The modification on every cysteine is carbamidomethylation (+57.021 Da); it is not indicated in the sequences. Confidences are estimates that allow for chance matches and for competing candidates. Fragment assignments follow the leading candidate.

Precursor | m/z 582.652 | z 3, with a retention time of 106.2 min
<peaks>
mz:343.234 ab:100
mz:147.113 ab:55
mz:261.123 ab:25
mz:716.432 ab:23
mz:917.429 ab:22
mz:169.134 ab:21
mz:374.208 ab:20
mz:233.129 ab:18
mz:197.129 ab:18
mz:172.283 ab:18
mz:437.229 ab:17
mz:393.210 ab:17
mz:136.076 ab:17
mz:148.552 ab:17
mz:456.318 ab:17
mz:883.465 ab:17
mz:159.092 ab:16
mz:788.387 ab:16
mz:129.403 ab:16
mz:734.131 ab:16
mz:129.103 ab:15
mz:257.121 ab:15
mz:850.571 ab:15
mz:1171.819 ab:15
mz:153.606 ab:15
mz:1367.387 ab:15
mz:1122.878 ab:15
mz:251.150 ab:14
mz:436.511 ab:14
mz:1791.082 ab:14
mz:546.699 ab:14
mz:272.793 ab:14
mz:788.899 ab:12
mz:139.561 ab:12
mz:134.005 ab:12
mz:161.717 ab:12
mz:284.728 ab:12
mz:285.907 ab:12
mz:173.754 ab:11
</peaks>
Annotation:
y1+ +K 147.11
y3+ +PV 343.23
y4+ +I 456.32
y6+ +PY 716.43
b3+ +WHL 437.23
b6+ +GFF 788.39
b7+ +E 917.43
y1-H2O+ 129.10
LPY internal 374.21
imm(Y) 136.08
imm(W) 159.09
Shortlist:
#1 WHLGFFELPYIPVK, 99%
Molecular formula: C90H124N18O18
Explained intensity: 43%
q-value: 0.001
Measured neutral mass: 1744.934 Da
Order not shown by the fragments: W1-L3, G4-F6, P9-Y10, P12-V13

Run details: Proteolysis: trypsin. Spectrometer: Q Exactive.